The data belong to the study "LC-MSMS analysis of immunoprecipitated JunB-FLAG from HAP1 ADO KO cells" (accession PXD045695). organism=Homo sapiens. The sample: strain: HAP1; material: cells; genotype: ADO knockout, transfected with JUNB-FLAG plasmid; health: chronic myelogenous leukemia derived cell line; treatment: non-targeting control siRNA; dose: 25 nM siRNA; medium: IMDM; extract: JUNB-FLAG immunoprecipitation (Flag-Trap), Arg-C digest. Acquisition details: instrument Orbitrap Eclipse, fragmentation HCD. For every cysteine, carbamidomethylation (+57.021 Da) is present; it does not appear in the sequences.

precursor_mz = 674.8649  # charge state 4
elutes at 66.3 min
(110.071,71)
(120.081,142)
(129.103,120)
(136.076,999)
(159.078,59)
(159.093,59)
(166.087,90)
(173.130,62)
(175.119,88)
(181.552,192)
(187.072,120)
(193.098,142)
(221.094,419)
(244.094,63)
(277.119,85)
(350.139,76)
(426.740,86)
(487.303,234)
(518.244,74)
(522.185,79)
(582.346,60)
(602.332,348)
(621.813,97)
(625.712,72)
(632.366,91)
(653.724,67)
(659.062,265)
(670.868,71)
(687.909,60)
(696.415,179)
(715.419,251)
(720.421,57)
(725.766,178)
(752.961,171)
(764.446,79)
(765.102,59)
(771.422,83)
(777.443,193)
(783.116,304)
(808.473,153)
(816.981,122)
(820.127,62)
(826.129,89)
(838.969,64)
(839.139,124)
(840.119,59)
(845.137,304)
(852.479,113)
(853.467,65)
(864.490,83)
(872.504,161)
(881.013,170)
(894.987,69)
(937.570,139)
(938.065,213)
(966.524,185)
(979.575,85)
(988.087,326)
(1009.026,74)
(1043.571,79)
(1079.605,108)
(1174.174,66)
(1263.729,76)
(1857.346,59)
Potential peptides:
1. YGEGDSLTLQQLKALLNHLDVGVGR | 0.99
PTMs: none
Chemical formula: C118H194N34O38
Calculated monoisotopic mass: 2695.4293 Da
Precursor error: +0.4 ppm
Matched intensity: 73%
Backbone bonds with an ion: 18 of 24
From protein: Metal cation symporter ZIP14 (SLC39A14, Q15043)
Position in protein: 51-75
Precursor neutral mass: 2695.430 Da
Residues the ladder does not order: G4-D5, S6-L7, A14-L15, V21-G24
Peak labels: 136.08 [imm Y], 221.09 [b2+], 602.33 [y6+], 988.09 [y18++], 783.12 [y22+++], 845.14 [y24+++], 659.06 [y18+++], 715.42 [y7+], 487.30 [y5+], 938.07 [y17++ 13C], 966.52 [y9+], 696.42 [y13++], 725.77 [y20+++], 752.96 [y14++], 881.01 [y16++], 872.50 [y16-NH3++], 808.47 [y15-NH3++], 193.10 [a2+], 937.57 [y17++], 816.98 [y15++], 187.07 [int. GE], 852.48 [y8+], 1079.61 [y10+], 632.37 [y12++], 826.13 [y23+++], 175.12 [y1+], 426.74 [y8++], 979.58 [y18-NH3++], 522.19 [b5+], 350.14 [b3+], 1263.73 [y12+], 110.07 [imm H], 1174.17 [y22++], 244.09 [int. GEG], 687.91 [y13-NH3++], 159.08 [int. GE-CO]